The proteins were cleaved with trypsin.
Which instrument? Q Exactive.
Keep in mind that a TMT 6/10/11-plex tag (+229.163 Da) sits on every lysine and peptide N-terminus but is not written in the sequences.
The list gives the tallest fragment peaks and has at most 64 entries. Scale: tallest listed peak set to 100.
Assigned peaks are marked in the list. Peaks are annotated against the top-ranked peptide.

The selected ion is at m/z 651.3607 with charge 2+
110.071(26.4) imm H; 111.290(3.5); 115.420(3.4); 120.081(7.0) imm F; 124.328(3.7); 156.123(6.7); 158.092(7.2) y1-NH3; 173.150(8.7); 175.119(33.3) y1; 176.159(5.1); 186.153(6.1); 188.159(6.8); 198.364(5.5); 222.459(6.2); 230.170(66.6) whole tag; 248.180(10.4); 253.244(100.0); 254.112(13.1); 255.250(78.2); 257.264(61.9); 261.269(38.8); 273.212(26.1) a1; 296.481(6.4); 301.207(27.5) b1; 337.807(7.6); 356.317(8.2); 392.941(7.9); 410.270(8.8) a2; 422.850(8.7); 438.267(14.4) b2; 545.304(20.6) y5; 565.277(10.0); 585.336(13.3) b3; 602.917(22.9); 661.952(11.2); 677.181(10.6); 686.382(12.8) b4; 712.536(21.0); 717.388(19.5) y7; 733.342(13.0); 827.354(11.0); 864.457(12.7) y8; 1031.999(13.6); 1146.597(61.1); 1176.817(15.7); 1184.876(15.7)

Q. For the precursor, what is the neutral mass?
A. 1300.707 Da. Working: subtract the proton mass 1.00728 from the m/z, then multiply by 2.

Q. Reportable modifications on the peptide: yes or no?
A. No, none to report.

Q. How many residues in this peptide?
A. Peptide length = 10 residues.

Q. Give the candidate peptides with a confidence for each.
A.
1. AHFTAPSSVR, 99%

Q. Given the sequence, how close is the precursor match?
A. Referenced to the computed m/z of 651.3618, the error is -1.7 ppm.

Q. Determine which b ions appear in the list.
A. b1, b2, b3 and b4.